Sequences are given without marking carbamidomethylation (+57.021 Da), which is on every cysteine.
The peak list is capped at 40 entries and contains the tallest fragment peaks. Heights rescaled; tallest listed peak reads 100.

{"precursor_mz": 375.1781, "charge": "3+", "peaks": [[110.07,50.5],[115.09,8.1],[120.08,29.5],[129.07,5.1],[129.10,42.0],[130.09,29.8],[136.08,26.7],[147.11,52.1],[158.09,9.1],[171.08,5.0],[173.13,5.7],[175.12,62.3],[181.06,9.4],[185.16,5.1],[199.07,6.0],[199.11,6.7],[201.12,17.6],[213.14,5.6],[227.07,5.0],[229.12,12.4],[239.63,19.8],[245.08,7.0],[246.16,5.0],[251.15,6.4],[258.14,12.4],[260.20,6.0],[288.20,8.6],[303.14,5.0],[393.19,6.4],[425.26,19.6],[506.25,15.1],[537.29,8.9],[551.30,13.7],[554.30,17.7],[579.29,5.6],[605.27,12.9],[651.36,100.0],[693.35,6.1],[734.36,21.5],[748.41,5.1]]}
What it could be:
- EDMPPEHIR	99%
Chemical formula: C47H74N14O16S | Share of listed intensity explained: 43% | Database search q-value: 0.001 | Precursor neutral mass: 1122.512 Da | Order not shown by the fragments: E1-D2
Identified fragments: 651.36 y5, 175.12 y1, 110.07 immonium H, 425.26 y3, 554.30 y4, 158.09 y1-NH3, 288.20 y2, 245.08 b2, 251.15 internal HI, 213.14 y3^2, 748.41 y6, 227.07 b2-H2O

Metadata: The study covers Spodoptera frugiperda and Trichoplusia ni. Sample conditions: strain: Sf21; material: cells; extract: tryptic peptides, high pH reversed-phase prefractionated; method: MaxQuant Andromeda peak list, HCD FTMS. Digest: trypsin. Note that fragments of known charge are reported as if singly charged.